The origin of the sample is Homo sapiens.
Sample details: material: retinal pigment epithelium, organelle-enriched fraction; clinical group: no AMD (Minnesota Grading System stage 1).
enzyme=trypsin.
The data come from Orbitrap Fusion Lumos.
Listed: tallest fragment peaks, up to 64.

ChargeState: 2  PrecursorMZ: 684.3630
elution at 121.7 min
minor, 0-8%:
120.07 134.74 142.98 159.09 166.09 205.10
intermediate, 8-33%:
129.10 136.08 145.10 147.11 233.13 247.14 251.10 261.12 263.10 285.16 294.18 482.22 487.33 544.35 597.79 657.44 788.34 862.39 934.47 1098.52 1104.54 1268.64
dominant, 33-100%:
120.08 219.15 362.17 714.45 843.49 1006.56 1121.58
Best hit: VFDYEGLGNLLK
Assignment confidence: confident, 99%
Modifications: none
Theoretical neutral mass: 1366.7133 Da
Error: -1.3 ppm
Matched intensity: 77%
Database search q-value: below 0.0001
Observed mass: 1366.711 Da
Peaks accounted for:
imm. F: 120.08
y1-H2O: 129.10
imm. Y: 136.08
y1: 147.11
a2: 219.15
b2: 247.14
internal-FD: 263.10
internal-LGN: 285.16
b3: 362.17
y4: 487.33
y5: 544.35
y6: 657.44
y7: 714.45
y8: 843.49
y9: 1006.56
y10-NH3: 1104.54
y10: 1121.58
y11: 1268.64